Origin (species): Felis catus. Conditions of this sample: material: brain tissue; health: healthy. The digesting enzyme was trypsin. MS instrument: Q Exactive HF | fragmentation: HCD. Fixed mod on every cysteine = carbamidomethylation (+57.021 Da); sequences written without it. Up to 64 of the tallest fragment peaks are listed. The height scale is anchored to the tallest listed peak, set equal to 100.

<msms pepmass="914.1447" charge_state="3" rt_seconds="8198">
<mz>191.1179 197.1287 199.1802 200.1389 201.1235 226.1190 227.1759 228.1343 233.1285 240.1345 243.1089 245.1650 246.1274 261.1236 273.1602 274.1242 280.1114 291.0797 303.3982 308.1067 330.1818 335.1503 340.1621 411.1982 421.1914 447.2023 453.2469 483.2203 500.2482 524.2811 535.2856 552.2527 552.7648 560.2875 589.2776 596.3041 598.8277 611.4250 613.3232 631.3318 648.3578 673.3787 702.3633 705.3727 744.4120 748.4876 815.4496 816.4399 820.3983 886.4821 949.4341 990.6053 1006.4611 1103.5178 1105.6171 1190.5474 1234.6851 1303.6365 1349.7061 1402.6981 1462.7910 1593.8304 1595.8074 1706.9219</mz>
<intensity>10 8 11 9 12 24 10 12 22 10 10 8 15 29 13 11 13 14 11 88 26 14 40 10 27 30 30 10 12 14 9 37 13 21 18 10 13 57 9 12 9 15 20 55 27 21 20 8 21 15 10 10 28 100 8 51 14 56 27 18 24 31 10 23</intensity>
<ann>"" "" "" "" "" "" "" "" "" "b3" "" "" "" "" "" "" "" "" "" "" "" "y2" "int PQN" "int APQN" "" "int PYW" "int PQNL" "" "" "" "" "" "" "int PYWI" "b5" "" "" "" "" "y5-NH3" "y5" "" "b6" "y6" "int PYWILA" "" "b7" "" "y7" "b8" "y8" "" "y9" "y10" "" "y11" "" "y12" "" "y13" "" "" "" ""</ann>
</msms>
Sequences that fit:
1. AAPYWILAPQNLVLSPGEDGSLICR (0.99)
Modifications: only the fixed ones; Calculated monoisotopic mass: 2739.4054 Da; Bond coverage: 15 of 24; From protein: Neuronal cell adhesion molecule (NRCAM, A0ABI7X4R3); Residues: 359-383; Neutral mass: 2739.412 Da; Residues whose order the peaks leave open: A1-P3, Y4-W5, P9-L12, S21-I23, C24-R25